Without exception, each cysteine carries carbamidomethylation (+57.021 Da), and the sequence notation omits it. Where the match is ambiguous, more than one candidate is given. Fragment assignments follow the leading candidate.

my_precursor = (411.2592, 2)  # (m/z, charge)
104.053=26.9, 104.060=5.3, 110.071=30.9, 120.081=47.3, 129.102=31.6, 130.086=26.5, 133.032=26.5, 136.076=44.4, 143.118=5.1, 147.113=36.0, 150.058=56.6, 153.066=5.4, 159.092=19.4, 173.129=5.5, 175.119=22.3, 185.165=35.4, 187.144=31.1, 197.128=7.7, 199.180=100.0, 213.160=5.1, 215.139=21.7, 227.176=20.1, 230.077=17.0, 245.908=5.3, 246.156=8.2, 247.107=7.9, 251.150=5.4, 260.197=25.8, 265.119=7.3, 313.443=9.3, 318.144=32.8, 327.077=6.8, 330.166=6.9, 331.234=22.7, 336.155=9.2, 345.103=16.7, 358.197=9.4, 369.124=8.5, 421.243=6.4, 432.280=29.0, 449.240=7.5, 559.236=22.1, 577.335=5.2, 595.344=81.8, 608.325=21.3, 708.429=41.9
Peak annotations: {"y1": 147.113, "y2": 260.197, "y3": 331.234, "y4": 432.280, "y5": 595.344, "y6": 708.429, "b2": 227.176, "y1-H2O": 129.102, "y1-NH3": 130.086, "y5-H2O": 577.335, "a2": 199.180, "int. YT-H2O": 247.107, "int. YT": 265.119, "int. YTA-H2O": 318.144, "int. YTA": 336.155, "int. LYTA": 449.240, "immonium Y": 136.076}
Match: LLYTALK
Confidence: 0.99
Modified residues: none | Calculated monoisotopic mass: 820.5058 Da | Mass error: -2.4 ppm | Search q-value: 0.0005 | Observed mass: 820.504 Da

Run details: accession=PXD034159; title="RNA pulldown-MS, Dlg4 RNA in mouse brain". Taxon: Mus musculus. The sample: material: brain lysate; extract: RNA pulldown eluate (biotin elution). Digestion of the proteins employed trypsin. The instrument used was Q Exactive HF.